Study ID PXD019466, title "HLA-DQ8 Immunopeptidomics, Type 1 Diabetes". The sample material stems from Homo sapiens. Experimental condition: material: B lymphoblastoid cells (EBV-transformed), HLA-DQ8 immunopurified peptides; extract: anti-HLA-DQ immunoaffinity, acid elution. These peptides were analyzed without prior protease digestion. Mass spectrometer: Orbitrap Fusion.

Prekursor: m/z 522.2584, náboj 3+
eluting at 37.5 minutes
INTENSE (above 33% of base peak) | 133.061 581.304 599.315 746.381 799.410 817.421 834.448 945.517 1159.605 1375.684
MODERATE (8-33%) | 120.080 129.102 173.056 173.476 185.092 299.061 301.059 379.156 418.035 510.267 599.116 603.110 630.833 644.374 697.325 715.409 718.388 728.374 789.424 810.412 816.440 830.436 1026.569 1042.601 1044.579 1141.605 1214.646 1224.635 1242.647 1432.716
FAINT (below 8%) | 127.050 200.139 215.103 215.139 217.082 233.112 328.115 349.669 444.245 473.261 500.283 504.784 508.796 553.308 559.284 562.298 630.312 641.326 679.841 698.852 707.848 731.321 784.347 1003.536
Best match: ELREAFAKVDTDGN
Estimated confidence: 99%
Modifications: none | Chemical formula: C66H105N19O25 | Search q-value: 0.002 | Protein: Plastin-2 (LCP1, P13796) | Organism: Homo sapiens
Peak assignments:
immonium F	120.08
y1	133.06
y2-NH3	173.06
int(AK)	200.14
int(VD)	215.10
a2	215.14
int(DT)	217.08
int(KVDT)	444.25
b8++	473.26
b4-H2O	510.27
b5-H2O	581.30
b5	599.32
b11++	630.83
b12-NH3++	679.84
b13-H2O++	707.85
a6	718.39
b6-H2O	728.37
y7-NH3	731.32
b6	746.38
a7	789.42
b7-H2O	799.41
b7	817.42
b8	945.52
b9-H2O	1026.57
b9	1044.58
b10-H2O	1141.61
b10	1159.61
b11-H2O	1242.65
b12	1375.68
b13	1432.72